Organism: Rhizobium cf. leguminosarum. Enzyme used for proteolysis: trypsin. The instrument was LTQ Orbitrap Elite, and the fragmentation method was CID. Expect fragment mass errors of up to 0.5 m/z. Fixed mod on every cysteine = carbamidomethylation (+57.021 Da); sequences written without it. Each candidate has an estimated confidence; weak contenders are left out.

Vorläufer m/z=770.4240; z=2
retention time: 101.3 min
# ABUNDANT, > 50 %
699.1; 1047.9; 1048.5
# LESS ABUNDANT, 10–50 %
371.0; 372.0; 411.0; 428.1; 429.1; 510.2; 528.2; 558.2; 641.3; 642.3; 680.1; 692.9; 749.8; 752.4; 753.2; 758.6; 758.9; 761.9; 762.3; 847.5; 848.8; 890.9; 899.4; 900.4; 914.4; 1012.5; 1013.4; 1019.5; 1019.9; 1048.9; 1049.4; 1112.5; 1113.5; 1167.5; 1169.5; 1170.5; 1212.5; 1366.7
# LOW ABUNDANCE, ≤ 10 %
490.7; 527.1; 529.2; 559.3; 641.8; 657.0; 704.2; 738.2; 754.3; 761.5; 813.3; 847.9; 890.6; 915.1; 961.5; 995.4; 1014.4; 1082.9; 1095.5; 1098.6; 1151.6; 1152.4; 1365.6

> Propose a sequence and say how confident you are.
DLVTVLEENVGPVR
Estimated confidence: 99%

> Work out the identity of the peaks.
- 371.0: y3
- 428.1: y4
- 899.4: y8
- 1012.5: y9
- 1212.5: y11
- 429.1: b4
- 528.2: b5
- 1013.4: b9
- 1112.5: b10
- 1169.5: b11
- 1365.6: b13
- 411.0: b4-H2O
- 1095.5: b10-NH3
- 1151.6: b11-H2O
- 1152.4: b11-NH3
- 510.2: b5-H2O or y5-NH3
- 641.3: y6 or b6
- 752.4: b7-H2O or y7-H2O
- 995.4: b9-H2O or y9-NH3
- 761.5: p-H2O²⁺
- 372.0: y3+i
- 900.4: y8+i
- 1014.4: b9+i

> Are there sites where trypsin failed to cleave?
None present.

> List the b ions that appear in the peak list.
b4, b5, b9, b10, b11 and b13.

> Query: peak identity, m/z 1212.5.
m/z 1212.5 is due to y11, that is, the last 11 residues (TVLEENVGPVR), charge 1+.